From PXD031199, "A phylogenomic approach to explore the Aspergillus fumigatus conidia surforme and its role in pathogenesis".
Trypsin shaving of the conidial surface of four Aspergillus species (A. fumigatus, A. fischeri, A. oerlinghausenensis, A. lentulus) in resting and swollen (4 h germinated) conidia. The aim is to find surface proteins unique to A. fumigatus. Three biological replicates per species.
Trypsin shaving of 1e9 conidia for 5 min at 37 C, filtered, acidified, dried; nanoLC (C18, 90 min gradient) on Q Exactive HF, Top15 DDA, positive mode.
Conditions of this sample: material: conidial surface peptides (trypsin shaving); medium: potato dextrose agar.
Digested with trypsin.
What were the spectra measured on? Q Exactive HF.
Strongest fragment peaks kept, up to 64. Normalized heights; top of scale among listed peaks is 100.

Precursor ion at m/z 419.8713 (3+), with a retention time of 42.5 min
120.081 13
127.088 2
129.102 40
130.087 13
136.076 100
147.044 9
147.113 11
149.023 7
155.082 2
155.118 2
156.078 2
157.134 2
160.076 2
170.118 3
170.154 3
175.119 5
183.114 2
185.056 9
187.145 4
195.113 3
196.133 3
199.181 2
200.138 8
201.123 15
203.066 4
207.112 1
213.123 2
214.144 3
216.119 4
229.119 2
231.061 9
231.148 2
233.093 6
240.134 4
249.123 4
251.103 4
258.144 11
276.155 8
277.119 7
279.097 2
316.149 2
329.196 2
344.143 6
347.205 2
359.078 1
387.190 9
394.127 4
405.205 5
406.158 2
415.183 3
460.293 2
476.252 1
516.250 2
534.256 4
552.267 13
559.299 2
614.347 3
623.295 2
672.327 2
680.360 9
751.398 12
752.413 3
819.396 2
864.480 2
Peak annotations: 147.113 (y1), 276.155 (y2), 552.267 (y4), 680.360 (y5), 751.398 (y6), 864.480 (y7), 279.097 (b2), 394.127 (b3), 129.102 (y1-H2O), 130.087 (y1-NH3), 258.144 (y2-H2O), 387.190 (y3-H2O), 534.256 (y4-H2O), 251.103 (a2), 200.138 (internal AK), 201.123 (internal DL-CO), 203.066 (internal DD-CO), 229.119 (internal DL), 231.061 (internal DD), 249.123 (internal FE-CO), 277.119 (internal FE), 344.143 (internal DDL), 347.205 (internal AKF), 406.158 (internal FEE), 415.183 (internal DDLA), 460.293 (internal LAKF), 476.252 (internal AKFE), 120.081 (F immonium), 136.076 (Y immonium)
Rank 1: YDDLAKFEEK
Estimated confidence: high
Other candidates: none in contention
Formula: C57H84N12O20
Mass error: -0.3 ppm
Bond coverage: 7 of 9
Residues the ladder does not order: Y1-D2, F7-E8